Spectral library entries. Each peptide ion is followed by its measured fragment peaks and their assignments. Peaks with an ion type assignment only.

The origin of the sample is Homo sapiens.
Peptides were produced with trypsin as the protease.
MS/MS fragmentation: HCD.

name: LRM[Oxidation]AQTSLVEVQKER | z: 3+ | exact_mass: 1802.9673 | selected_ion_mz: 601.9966
175.119,15 "y1"
201.123,12 "int. SL"
229.118,7 "int. VE"
304.163,6 "y2"
330.197,7 "y5²⁺"
359.189,5 "b6²⁺"
385.714,5 "y6-H2O²⁺"
393.700,17 "b7-H2O²⁺"
394.715,13 "y6²⁺"
402.704,7 "b7²⁺"
432.258,20 "y3"
444.251,30 "y7²⁺"
450.244,16 "b8-H2O²⁺"
459.245,5 "b8²⁺"
488.264,7 "b4"
500.794,7 "y8²⁺"
508.779,5 "b9²⁺"
544.306,4 "y9²⁺"
560.316,34 "y4"
580.665,46 "prec-CH4SO³⁺"
580.999,61 "prec-CH4SO³⁺+i"
596.320,6 "prec-NH3³⁺"
616.322,6 "b5"
659.385,53 "y5"
717.374,6 "b6"
740.409,6 "b7-CH4SO"
770.415,6 "y6-H2O"
771.405,4 "y6-NH3"
786.400,21 "b7-H2O"
788.426,100 "y6"
804.403,32 "b7"
815.434,4 "b14²⁺"
853.491,18 "b8-CH4SO"
870.479,5 "y7-NH3"
887.495,71 "y7"
917.487,43 "b8"
1000.585,16 "y8"
1016.563,6 "b9"
1017.558,6 "b9+i"
1087.614,7 "y9"
1145.604,6 "b10"
END
Assignment confidence: 99%

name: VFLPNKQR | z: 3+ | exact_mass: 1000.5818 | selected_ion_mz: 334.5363
112.088,2 "immonium R-NH3"
120.082,68 "immonium F"
158.093,8 "y1-NH3"
175.120,34 "y1"
183.150,3 "int. LP-CO"
184.109,3 "int. PN-CO"
211.146,1 "int. LP"
212.104,8 "int. PN"
219.151,20 "a2"
233.166,35 "int. FL-CO"
243.146,1 "int. NK"
247.146,3 "b2"
257.162,3 "int. KQ"
261.162,4 "int. FL"
273.163,3 "y4²⁺"
286.152,3 "y2-NH3"
303.179,10 "y2"
313.177,11 "y5-NH3²⁺"
321.690,60 "y5²⁺"
340.200,2 "int. PNK"
378.233,7 "y6²⁺"
431.275,20 "y3"
468.259,3 "int. PNKQ"
528.292,9 "y4-NH3"
545.319,40 "y4"
625.345,9 "y5-NH3"
642.372,100 "y5"
END
Assignment confidence: 99%